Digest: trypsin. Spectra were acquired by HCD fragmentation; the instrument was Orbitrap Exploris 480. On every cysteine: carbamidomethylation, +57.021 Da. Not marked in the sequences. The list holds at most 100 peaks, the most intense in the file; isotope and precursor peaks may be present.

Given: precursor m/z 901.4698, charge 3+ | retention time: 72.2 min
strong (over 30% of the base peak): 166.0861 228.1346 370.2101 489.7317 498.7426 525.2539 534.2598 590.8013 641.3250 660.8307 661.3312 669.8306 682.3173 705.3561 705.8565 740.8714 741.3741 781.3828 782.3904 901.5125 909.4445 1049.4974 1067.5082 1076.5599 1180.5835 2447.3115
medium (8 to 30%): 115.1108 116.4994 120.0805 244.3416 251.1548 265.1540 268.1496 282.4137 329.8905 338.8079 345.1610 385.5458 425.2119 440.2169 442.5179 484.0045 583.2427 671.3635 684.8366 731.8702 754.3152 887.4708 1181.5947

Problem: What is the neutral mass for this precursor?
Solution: Neutral mass: 2701.388 Da; formula: (m/z − 1.00728) × 3.

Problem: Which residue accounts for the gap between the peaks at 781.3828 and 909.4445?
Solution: The interval measures 128.0617 and matches glutamine (Q), residue mass 128.0586.

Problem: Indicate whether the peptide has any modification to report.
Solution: No, none to report.

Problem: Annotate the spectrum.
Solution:
* 120.0805 = F immonium
* 166.0861 = y1
* 228.1346 = internal QV
* 265.1540 = y2
* 370.2101 = internal AANL
* 489.7317 = b9-H2O²⁺
* 498.7426 = b9²⁺
* 525.2539 = b10-H2O²⁺
* 534.2598 = b10²⁺
* 583.2427 = b5
* 590.8013 = b11²⁺
* 641.3250 = b12²⁺
* 660.8307 = b13-H2O²⁺
* 661.3312 = b13-H2O²⁺ M+1
* 669.8306 = b13²⁺
* 682.3173 = b6
* 705.3561 = b14²⁺
* 705.8565 = b14²⁺ M+1
* 731.8702 = b15-H2O²⁺
* 740.8714 = b15²⁺
* 741.3741 = b15²⁺ M+1
* 781.3828 = b7
* 782.3904 = b7 M+1
* 909.4445 = b8
* 1049.4974 = b10-H2O
* 1067.5082 = b10
* 1180.5835 = b11
* 1181.5947 = b11 M+1

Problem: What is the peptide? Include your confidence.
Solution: TSHEQVVQSALTGAAISTAANLLSSVF - very strong

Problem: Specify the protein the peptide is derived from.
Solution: Uncharacterized protein (HID58_001916, A0ABQ8EL03, Brassica napus), residues 210 to 236; it is shared, with other genes numbering 6.